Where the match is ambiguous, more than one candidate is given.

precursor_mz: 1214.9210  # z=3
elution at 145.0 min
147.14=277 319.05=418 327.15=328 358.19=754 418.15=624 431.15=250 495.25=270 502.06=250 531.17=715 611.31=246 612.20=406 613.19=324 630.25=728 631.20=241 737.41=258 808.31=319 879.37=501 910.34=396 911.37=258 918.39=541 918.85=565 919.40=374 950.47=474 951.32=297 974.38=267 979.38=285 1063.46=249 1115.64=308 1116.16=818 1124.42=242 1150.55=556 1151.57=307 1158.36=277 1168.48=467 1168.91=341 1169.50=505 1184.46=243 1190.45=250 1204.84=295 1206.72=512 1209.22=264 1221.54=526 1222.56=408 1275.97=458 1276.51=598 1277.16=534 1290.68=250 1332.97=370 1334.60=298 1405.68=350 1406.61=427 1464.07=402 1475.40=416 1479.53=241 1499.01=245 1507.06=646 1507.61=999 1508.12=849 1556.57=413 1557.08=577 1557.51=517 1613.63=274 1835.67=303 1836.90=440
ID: SAC[Carbamidomethyl]VLVSDM[Oxidation]LGSATGDVQPAM[Oxidation]DAIASLAAAELHPGGK - firm
Formula: C152H252N42O55S3
Calculated monoisotopic mass: 3641.7375 Da
Precursor error: +1.0 ppm
Intensity explained: 54%
Bonds covered: 22 of 36
Observed mass: 3641.741 Da
Order not fixed by the main ion series: S1-C3, G11-A13, T14-Q18, P19-D22, E31-L32, P34-G36
Peak labels: y31++ at 1507.61 | y4 at 358.19 | b6 at 630.25 | b5 at 531.17 | b4 at 418.15 | y27++ at 1276.51 | y32++ at 1557.08 | y19++ at 918.85 | y12 at 1150.55 | y13 at 1221.54 | y9 at 879.37 | y10 at 950.47 | y24++ at 1168.48 | y29++ at 1406.61 | b3 at 319.05 | y13 isotope at 1222.56 | y30++ at 1464.07 | y28++ at 1332.97 | y15 at 1405.68 | y8 at 808.31 | y12 isotope at 1151.57 | y14 at 1334.60 | y10 isotope at 951.32 | b9 at 979.38 | y1 at 147.14 | y33++ at 1613.63 | y5 at 495.25 | p-H2O+++ at 1209.22 | y7 at 737.41 | b26++ at 1290.68 | y11 at 1063.46 | y13++ at 611.31 | b6 isotope at 631.20

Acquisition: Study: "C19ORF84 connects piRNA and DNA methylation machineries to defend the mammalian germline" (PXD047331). organism=Mus musculus. Peptides were produced with trypsin as the protease. Instrument = Orbitrap Fusion Lumos; fragmentation = HCD. The fragment scans are low resolution (about ±0.5 m/z).